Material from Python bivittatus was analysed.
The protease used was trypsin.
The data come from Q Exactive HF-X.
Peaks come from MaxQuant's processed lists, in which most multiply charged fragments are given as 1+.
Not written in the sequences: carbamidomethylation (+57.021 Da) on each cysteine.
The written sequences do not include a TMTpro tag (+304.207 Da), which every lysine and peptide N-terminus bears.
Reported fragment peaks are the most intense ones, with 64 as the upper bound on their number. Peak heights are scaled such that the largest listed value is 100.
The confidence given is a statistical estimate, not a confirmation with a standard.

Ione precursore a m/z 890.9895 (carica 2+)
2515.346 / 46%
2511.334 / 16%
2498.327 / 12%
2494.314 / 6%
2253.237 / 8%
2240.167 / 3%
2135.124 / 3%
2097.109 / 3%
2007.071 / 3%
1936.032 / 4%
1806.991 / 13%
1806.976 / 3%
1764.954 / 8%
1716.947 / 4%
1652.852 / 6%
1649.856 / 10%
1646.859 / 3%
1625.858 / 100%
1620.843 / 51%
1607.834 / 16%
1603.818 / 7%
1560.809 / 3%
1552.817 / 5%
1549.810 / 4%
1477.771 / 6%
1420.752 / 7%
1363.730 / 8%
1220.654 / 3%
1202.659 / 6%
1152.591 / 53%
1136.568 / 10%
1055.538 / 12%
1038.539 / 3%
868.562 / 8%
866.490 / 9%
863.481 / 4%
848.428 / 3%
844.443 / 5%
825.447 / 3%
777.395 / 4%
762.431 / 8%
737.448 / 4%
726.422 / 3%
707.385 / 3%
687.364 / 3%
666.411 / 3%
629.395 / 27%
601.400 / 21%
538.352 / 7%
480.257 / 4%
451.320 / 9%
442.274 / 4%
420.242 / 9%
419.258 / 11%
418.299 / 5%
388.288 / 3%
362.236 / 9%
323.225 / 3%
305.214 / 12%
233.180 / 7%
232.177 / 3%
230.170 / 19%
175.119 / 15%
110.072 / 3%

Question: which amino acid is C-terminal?
It is arginine (R).

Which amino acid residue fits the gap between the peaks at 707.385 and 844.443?
Delta = 137.058; match: histidine (H) (residue mass 137.059).

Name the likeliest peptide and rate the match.
GGPLPPNHQVFGTR, probability 0.99

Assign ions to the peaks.
H immonium 110.07
y1 175.12
whole tag 305.21
b1 362.24
b2 419.26
y4 480.26
a4 601.40
b4 629.40
y6 707.39
y7 844.44
y9 1055.54
y10 1152.59
b9 1202.66

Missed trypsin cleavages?
No missed cleavages.

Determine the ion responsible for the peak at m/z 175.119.
m/z 175.119 corresponds to y1, i.e. the last residue (R), charge 1+.

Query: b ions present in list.
b1, b2, b4 and b9.

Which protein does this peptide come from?
Basement membrane-specific heparan sulfate proteoglycan core protein (HSPG2, A0A9F5JAX4), residues 2977 to 2990.